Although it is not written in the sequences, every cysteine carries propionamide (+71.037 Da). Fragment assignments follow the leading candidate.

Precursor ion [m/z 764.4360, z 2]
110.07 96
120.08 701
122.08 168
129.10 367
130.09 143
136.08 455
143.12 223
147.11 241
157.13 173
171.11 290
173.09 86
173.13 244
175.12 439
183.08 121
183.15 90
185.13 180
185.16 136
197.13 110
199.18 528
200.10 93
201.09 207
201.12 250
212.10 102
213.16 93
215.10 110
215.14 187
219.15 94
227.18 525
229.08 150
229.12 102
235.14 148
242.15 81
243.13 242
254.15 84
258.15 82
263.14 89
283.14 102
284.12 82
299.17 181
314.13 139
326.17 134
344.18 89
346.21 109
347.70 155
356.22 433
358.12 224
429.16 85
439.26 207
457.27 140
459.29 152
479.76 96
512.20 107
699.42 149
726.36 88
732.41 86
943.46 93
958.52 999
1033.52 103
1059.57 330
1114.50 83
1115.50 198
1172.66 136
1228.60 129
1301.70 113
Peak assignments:
129.10 y_1-H2O
130.09 y_1-NH3
147.11 y_1
199.18 a_2
227.18 b_2
258.15 y_2-NH3
314.13 PES internal
326.17 ELT-H2O internal
344.18 ELT internal
346.21 y_3
356.22 b_3
457.27 LELT internal
459.29 y_4
479.76 y_9^2
732.41 y_7
958.52 y_9
1059.57 y_10
1172.66 y_11
1301.70 y_12
Assignment: ILELTPESSVLAQK 0.99
Mods: none; Formula: C68H118N16O23; Precursor error: +1.2 ppm; Share of listed intensity explained: 39%; Protein: tRNA-guanine(15) transglycosylase-like domain-containing protein (PANT1444_LOCUS14375, A0A7S0HUH4); Precursor neutral mass: 1526.857 Da

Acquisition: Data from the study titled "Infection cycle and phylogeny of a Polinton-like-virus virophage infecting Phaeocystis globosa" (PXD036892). Conditions of this sample: method: Q Exactive HF. The peptides come from proteins digested with trypsin. These are HCD spectra.